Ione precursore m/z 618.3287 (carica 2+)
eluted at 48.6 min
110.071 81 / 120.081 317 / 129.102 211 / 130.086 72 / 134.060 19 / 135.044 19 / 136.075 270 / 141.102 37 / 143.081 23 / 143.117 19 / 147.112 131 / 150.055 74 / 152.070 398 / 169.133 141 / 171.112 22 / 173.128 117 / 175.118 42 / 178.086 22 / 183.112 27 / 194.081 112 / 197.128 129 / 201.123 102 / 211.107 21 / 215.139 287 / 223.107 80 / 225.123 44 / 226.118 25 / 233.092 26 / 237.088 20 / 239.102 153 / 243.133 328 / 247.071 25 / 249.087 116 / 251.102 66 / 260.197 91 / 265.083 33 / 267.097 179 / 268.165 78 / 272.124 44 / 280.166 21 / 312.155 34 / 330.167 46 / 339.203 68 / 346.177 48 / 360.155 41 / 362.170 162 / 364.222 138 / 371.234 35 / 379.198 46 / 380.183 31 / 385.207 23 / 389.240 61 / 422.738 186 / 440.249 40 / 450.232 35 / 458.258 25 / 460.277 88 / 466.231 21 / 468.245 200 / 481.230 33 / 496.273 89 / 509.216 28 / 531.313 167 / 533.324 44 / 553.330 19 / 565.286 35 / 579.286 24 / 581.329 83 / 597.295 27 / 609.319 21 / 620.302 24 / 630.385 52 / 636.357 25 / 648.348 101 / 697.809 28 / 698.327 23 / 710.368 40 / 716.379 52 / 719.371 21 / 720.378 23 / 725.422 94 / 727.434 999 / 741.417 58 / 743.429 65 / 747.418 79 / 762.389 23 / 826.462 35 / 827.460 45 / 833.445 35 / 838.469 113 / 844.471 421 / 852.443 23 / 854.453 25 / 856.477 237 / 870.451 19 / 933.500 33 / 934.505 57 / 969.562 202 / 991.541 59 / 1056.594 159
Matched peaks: no assignments
First choice: unassigned
Measured neutral mass: 1234.643 Da

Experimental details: The study's record names Homo sapiens and Mus musculus. Recorded for this sample: strain: C57BL/6; material: cerebellum; genotype: wild type; extract: whole tissue lysate (8 M urea); method: Orbitrap Exploris 480. Proteolysis was carried out with trypsin. Precursor fragmentation: HCD.